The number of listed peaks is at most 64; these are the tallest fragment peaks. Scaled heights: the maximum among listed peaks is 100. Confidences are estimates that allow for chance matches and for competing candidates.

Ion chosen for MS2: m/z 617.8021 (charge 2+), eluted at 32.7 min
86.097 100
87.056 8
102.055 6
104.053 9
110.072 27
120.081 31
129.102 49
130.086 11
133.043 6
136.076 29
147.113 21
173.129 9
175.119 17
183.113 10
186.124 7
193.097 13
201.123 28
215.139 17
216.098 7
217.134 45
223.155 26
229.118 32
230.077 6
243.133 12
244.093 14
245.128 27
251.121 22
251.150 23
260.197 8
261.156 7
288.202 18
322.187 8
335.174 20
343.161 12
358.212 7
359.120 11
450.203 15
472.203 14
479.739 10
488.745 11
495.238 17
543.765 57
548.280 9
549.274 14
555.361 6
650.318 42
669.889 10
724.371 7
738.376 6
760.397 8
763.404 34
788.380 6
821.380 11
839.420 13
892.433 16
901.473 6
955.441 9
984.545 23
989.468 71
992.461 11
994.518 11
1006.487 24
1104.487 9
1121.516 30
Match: IDNELTVN[Deamidated]GMK, near certain, 99%
Mods: deamidation on N8 | Molecular formula: C51H87N13O20S | Monoisotopic mass: 1233.5911 Da | Mass error: -1.2 ppm | Bonds covered: 9 of 10 | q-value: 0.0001 | Protein: Apolipophorin (PSYICH_LOCUS3168, A0A9P0CET2) | Residues: 1332-1342 | Residues the ladder does not order: G9-M10
Interpreted peaks: {"86.097": "Imm-L/I", "989.468": "y9-NH3+", "129.102": "y1-H2O+", "650.318": "y6+", "763.404": "y7+", "229.118": "b2+", "1121.516": "y10+", "201.123": "a2+", "1006.487": "y9+", "147.113": "y1+", "335.174": "y3+", "215.139": "int(LT)", "495.238": "y9-NH3++", "450.203": "y4+", "244.093": "int(NE)", "549.274": "y5+", "472.203": "b4+", "243.133": "int(EL)", "343.161": "b3+", "130.086": "y1-NH3+", "359.120": "int(DNE)", "104.053": "Imm-M", "1104.487": "y10-NH3+", "87.056": "Imm-N", "216.098": "int(NE-CO)", "102.055": "Imm-E", "230.077": "int(DN)"}

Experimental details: Sample from Psylliodes chrysocephalus. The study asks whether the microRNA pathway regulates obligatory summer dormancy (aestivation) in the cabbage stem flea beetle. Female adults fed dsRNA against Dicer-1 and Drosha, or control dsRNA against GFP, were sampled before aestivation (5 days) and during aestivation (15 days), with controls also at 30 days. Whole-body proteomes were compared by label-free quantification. The protease used was trypsin. Fragmentation: HCD; instrument: Q Exactive.